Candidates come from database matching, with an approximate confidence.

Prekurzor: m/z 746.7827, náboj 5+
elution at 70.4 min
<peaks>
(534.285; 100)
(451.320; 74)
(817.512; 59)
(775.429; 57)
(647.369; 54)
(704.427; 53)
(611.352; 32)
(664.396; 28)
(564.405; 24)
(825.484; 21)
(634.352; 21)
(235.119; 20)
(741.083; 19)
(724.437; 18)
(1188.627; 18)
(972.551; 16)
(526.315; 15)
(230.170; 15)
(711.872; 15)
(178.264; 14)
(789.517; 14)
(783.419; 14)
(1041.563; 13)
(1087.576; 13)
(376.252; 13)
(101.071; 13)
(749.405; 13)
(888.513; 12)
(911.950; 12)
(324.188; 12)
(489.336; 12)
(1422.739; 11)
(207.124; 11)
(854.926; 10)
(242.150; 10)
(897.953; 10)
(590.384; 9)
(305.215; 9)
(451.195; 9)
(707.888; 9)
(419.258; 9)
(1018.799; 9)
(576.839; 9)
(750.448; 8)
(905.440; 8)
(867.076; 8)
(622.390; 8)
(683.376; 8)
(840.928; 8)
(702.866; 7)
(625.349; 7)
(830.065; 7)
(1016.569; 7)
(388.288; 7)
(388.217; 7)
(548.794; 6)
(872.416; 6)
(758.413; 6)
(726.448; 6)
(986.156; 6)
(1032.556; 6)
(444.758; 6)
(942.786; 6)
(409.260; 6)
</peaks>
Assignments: 451.320 y1; 564.405 y2; 683.376 y8²⁺; 783.419 y10²⁺; 840.928 y11²⁺; 897.953 y12²⁺; 872.416 y19³⁺; 905.440 y20³⁺; 419.258 b1; 534.285 b2; 647.369 b3; 775.429 b4; 888.513 b5; 1016.569 b6; 101.071 immonium Q; 305.215 whole tag
Possible identities:
* [TMTpro]-NDLQLQVQAEQDNLNDAEERC[Carbamidomethyl]DQLIK[TMTpro] plus a sodium ion in place of a proton (+21.982 Da), site not determined, highly likely

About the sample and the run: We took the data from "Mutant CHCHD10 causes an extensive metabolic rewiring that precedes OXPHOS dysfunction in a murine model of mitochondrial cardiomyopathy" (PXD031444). The sample was sourced from Mus musculus. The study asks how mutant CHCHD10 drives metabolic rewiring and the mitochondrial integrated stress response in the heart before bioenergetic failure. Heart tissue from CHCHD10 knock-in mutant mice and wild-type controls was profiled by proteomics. Experimental condition: material: heart. Digest: trypsin. Recorded with HCD fragmentation (instrument: Orbitrap Fusion Lumos).